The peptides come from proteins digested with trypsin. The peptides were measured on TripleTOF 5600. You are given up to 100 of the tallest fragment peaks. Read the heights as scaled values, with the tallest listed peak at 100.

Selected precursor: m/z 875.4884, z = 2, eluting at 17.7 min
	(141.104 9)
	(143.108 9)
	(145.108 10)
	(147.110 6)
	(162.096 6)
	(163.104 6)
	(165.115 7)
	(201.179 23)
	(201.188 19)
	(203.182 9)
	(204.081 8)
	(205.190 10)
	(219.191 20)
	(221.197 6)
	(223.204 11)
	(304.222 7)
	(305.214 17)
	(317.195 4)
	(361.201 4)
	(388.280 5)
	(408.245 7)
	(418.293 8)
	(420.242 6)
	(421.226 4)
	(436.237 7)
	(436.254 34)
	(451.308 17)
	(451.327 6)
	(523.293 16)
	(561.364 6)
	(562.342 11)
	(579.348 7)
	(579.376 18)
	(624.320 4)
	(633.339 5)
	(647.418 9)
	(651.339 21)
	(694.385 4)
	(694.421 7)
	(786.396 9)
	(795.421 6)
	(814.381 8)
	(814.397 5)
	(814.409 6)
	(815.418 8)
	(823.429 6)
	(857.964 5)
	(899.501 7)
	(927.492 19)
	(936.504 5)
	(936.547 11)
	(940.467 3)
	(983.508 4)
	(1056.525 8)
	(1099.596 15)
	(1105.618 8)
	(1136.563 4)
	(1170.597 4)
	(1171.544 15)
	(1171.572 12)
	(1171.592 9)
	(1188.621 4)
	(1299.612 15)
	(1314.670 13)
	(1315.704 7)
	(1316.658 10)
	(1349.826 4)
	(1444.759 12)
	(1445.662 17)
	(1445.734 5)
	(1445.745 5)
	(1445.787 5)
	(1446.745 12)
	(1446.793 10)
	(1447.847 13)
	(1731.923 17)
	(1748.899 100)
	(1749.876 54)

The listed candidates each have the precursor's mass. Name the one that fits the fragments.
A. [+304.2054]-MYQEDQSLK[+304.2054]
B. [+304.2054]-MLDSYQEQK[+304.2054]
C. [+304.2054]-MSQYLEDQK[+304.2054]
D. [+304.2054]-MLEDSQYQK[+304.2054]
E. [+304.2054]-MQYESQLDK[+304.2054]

C fits best.

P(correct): 0.99
Fragment annotation: {"305.214": "whole tag", "436.254": "b1", "523.293": "b2", "561.364": "y2-H2O", "562.342": "y2-NH3", "579.376": "y2", "633.339": "b3-H2O", "651.339": "b3", "814.409": "b4", "899.501": "a5", "927.492": "b5", "936.547": "y5", "1056.525": "b6", "1099.596": "y6", "1171.572": "b7", "1299.612": "b8", "1314.670": "y8"}